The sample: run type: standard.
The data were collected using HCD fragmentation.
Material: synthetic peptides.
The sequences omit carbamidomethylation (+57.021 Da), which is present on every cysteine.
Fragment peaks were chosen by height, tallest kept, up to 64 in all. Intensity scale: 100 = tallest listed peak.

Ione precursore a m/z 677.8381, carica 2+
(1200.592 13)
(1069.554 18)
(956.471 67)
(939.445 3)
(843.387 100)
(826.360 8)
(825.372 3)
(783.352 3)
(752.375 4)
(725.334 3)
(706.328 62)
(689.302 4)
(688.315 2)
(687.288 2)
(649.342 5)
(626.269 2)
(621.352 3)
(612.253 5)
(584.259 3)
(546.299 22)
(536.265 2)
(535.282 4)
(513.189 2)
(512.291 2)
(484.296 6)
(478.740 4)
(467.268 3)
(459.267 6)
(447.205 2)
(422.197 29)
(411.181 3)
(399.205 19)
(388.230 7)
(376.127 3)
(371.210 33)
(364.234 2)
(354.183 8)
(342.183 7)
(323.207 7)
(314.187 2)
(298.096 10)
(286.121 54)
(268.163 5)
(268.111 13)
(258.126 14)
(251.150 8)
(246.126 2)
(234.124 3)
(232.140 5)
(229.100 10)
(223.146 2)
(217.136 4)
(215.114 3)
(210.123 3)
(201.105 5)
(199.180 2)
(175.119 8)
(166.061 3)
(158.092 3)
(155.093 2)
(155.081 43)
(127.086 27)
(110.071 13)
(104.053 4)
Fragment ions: y_1 (175.119); y_2 (232.140); y_4 (388.230); y_5 (459.267); y_6 (546.299); y_7 (706.328); y_8 (843.387); y_8 2+ (422.197); y_9 (956.471); y_9 2+ (478.740); y_10 (1069.554); y_10 2+ (535.282); y_11 (1200.592); b_2 (155.081); b_3 (286.121); b_4 (399.205); b_5 (512.291); b_6 (649.342); y_1-NH3 (158.092); y_2-NH3 (215.114); y_7-H2O (688.315); y_7-NH3 (689.302); y_8-H2O (825.372); y_8-NH3 (826.360); y_9-NH3 (939.445); b_3-H2O (268.111); a_2 (127.086); a_3 (258.126); a_4 (371.210); a_5 (484.296); a_6 (621.352); internal PM-CO (201.105); internal PM (229.100); internal IH (251.150); internal HC (298.096); internal PMI (342.183); internal IIH (364.234); internal CSAG (376.127); internal IHC (411.181); Imm-M (104.053); Imm-H (110.071)
Candidates, best first: {"GPMIIHCSAGVGR": "99%"}
PTMs: only the fixed ones
Chemical formula: C56H95N19O16S2
Monoisotopic mass: 1353.6646 Da
Neutral mass: 1353.662 Da
Order not fixed by the main ion series: G1-P2, G10-V11